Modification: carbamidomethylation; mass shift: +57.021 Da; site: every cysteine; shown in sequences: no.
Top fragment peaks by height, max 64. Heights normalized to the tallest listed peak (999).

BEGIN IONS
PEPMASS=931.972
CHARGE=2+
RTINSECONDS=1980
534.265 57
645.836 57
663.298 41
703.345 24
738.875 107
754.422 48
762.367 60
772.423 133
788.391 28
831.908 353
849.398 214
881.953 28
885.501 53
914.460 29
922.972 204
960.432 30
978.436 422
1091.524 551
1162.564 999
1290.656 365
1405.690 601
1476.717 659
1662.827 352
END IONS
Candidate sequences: {"TVSVADKAIESVEETER": "99%"}
PTMs: none | Formula: C77H131N21O32 | Intensity explained: 98% | Bond coverage: 11 of 16 | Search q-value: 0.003 | Precursor neutral mass: 1861.929 Da | Cleavage: one end was not made by the enzyme | Residues whose order the peaks leave open: T1-V2, E13-R17
Fragment ions: 663.30 y5; 762.37 y6; 849.40 y7; 978.44 y8; 1091.52 y9; 1162.56 y10; 1290.66 y11; 645.84 y11 2+; 1405.69 y12; 703.35 y12 2+; 1476.72 y13; 738.88 y13 2+; 788.39 y14 2+; 1662.83 y15; 831.91 y15 2+; 772.42 b8; 885.50 b9; 960.43 y8-H2O; 754.42 b8-H2O; 922.97 precursor-H2O 2+

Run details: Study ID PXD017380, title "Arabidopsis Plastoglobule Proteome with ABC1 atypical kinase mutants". Biological source: Arabidopsis thaliana. Recorded for this sample: strain: Col-0; time: 2.5 weeks growth; medium: soil, 16 hour photoperiod. Protease used: trypsin. Acquired on Q Exactive.